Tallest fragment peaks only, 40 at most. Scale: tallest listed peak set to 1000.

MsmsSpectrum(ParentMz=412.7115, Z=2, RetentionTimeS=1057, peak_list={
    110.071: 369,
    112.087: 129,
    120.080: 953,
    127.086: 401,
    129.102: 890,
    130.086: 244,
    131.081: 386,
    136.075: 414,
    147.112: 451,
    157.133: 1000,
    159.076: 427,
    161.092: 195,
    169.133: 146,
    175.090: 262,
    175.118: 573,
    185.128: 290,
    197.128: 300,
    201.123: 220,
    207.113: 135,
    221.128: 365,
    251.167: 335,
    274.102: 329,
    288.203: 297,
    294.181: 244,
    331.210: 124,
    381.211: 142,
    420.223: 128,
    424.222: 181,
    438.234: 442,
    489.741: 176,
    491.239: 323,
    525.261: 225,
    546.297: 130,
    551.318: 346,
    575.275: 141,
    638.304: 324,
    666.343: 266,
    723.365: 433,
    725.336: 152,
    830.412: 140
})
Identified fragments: 147.11 is y1, 294.18 is y2, 381.21 is y3, 438.23 is y4, 551.32 is y5, 666.34 is y6, 723.37 is y7, 159.08 is b2, 274.10 is b3, 129.10 is y1-H2O, 130.09 is y1-NH3, 420.22 is y4-H2O, 131.08 is a2, 120.08 is imm F
Possible peptides:
#1 TGDIGSFK - confident, 99%
Modified residues: none
Molecular formula: C36H57N9O13
Intensity explained: 44%
Measured neutral mass: 823.408 Da
Order not shown by the fragments: none
Further peaks fit a co-eluting peptide: TSFC(cam)VGR, 2+, precursor 413.70. Ions: 175.12 is y1, 331.21 is y3, 491.24 is y4, 638.30 is y5, 725.34 is y6

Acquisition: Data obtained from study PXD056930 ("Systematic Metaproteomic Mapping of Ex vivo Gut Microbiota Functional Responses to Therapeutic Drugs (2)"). Conditions of this sample: organism: human gut metagenome; material: feces (ex vivo cultured gut microbiota). enzyme=trypsin. Acquisition details: instrument Orbitrap Exploris 480, fragmentation HCD.